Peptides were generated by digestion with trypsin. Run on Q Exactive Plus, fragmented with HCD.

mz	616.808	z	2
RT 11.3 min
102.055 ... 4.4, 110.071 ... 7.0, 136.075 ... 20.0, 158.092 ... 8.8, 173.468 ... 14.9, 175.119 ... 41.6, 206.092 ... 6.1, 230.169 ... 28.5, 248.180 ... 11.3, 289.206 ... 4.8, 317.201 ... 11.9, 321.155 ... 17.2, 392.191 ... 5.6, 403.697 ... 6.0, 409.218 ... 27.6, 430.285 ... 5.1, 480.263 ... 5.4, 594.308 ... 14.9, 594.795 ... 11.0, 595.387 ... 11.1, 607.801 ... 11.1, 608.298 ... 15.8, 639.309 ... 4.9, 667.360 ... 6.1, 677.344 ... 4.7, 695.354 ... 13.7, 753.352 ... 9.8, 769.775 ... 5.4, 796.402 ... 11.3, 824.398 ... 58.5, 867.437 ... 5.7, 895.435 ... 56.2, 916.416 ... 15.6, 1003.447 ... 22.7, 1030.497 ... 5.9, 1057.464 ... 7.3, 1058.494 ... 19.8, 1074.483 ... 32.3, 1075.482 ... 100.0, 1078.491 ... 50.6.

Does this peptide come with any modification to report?
Yes, as follows: a TMT 6/10/11-plex tag on the N-terminus.

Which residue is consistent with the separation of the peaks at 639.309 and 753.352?
A gap of 114.043 fits asparagine (N), residue mass 114.043.

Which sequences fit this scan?
(+229.16)-SYNTEAYR
Conf.: firm, 99%
Lower-ranked matches: none found

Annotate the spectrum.
immonium E = 102.06, immonium Y = 136.08, y1-NH3 = 158.09, y1 = 175.12, intact tag = 230.17, a1 = 289.21, b1 = 317.20, y2-NH3 = 321.16, y3-NH3 = 392.19, y3 = 409.22, b2 = 480.26, b3 = 594.31, prec-H2O++ = 607.80, prec-NH3++ = 608.30, y5 = 639.31, a4 = 667.36, b4-H2O = 677.34, b4 = 695.35, y6 = 753.35, a5 = 796.40, b5 = 824.40, a6 = 867.44, b6 = 895.44, y7 = 916.42, a7 = 1030.50, b7 = 1058.49

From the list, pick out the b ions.
b1, b2, b3, b4, b5, b6 and b7.